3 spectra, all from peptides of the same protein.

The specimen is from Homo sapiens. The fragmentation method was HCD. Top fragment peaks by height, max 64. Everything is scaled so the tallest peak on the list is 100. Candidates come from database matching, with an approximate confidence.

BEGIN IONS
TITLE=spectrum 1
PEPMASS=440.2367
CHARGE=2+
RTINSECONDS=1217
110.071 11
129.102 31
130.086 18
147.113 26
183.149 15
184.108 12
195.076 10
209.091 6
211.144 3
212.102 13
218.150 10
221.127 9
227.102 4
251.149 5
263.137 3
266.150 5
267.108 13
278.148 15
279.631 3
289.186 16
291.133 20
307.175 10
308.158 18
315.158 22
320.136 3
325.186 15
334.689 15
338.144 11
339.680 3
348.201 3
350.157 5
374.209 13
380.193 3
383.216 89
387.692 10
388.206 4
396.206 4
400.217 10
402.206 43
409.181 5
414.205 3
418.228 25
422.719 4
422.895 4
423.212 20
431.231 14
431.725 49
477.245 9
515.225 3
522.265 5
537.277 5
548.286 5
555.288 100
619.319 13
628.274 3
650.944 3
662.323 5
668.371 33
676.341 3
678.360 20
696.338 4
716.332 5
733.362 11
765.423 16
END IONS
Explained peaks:
- 110.071: Imm-H
- 129.102: y1-H2O
- 130.086: y1-NH3
- 147.113: y1
- 183.149: internal-PL-CO
- 184.108: a2
- 195.076: b2-NH3
- 211.144: internal-PL
- 212.102: b2
- 218.150: y2
- 251.149: internal-LH
- 267.108: internal-HE
- 278.148: y5²⁺
- 289.186: y3
- 307.175: b3-H2O
- 308.158: b3-NH3
- 320.136: internal-HEA-H2O
- 325.186: b3
- 334.689: y6²⁺
- 338.144: internal-HEA
- 348.201: internal-PLH
- 374.209: y7-H2O²⁺
- 380.193: internal-LHE
- 383.216: y7²⁺
- 400.217: y4-H2O
- 409.181: internal-HEAA
- 418.228: y4
- 431.231: parent-H2O²⁺
- 431.725: parent-NH3²⁺
- 477.245: internal-PLHE
- 537.277: y5-H2O
- 548.286: internal-PLHEA
- 555.288: y5
- 619.319: internal-PLHEAA
- 662.323: b6
- 668.371: y6
- 716.332: b7-NH3
- 733.362: b7
- 765.423: y7
Likeliest peptide: NPLHEAAK, probability 99%

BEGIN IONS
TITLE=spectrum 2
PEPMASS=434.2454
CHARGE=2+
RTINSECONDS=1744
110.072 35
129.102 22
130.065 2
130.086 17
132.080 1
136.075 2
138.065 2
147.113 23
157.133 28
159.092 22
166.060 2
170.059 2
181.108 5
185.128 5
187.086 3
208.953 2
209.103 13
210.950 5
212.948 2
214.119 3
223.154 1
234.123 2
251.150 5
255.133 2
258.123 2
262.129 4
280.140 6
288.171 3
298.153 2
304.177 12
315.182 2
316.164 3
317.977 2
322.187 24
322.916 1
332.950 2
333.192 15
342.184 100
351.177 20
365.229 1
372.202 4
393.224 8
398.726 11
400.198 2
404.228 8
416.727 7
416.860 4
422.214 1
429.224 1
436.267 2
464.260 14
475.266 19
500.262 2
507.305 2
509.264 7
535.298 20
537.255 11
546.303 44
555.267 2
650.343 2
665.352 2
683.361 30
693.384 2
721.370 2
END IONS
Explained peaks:
- 110.072: Imm-H
- 129.102: y1-H2O
- 130.086: y1-NH3
- 147.113: y1
- 157.133: a2
- 159.092: Imm-W
- 181.108: internal-HA-CO
- 185.128: b2
- 209.103: internal-HA
- 214.119: internal-AAA
- 223.154: internal-LH-CO
- 251.150: internal-LH
- 258.123: internal-AW
- 280.140: internal-HAA
- 304.177: b3-H2O
- 315.182: y2-H2O
- 316.164: y2-NH3
- 322.187: b3
- 333.192: y2
- 342.184: y6²⁺
- 351.177: internal-HAAA
- 365.229: a4
- 393.224: b4
- 398.726: y7²⁺
- 400.198: internal-AAAW
- 404.228: y3
- 436.267: a5
- 464.260: b5
- 475.266: y4
- 507.305: a6
- 535.298: b6
- 546.303: y5
- 683.361: y6
Likeliest peptide: ALHAAAWK, probability 99%

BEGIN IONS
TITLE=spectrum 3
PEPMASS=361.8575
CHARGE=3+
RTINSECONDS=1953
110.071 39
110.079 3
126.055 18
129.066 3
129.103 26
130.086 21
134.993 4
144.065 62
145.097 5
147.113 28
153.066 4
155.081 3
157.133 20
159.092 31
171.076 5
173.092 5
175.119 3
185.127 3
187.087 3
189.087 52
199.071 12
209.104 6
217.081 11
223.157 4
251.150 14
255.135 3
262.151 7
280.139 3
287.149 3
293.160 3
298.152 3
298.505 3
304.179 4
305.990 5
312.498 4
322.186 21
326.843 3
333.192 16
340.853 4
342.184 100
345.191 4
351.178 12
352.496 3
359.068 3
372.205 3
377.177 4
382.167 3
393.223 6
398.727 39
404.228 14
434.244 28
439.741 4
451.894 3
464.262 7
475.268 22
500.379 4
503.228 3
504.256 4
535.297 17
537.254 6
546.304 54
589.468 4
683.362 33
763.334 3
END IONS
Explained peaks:
- 110.071: Imm-H
- 129.103: y1-H2O
- 130.086: y1-NH3
- 145.097: internal-TA-CO
- 147.113: y1
- 155.081: internal-TA-H2O
- 157.133: internal-AL-CO
- 159.092: Imm-W
- 173.092: internal-TA
- 185.127: internal-AL
- 189.087: a2
- 199.071: b2-H2O
- 209.104: internal-HA
- 217.081: b2
- 223.157: internal-LH-CO
- 251.150: internal-LH
- 280.139: internal-HAA
- 322.186: internal-ALH
- 333.192: y2
- 342.184: y6²⁺
- 351.178: internal-HAAA
- 393.223: internal-ALHA
- 398.727: y7²⁺
- 404.228: y3
- 434.244: y8²⁺
- 475.268: y4
- 546.304: y5
- 683.362: y6
Likeliest peptide: DTALHAAAWK, probability 99%

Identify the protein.
Osteoclast-stimulating factor 1 (OSTF1, Q92882).

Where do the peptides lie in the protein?
NPLHEAAK (75-82), DTALHAAAWK (141-150), ALHAAAWK (143-150).

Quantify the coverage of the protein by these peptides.
18/214 residues (8%).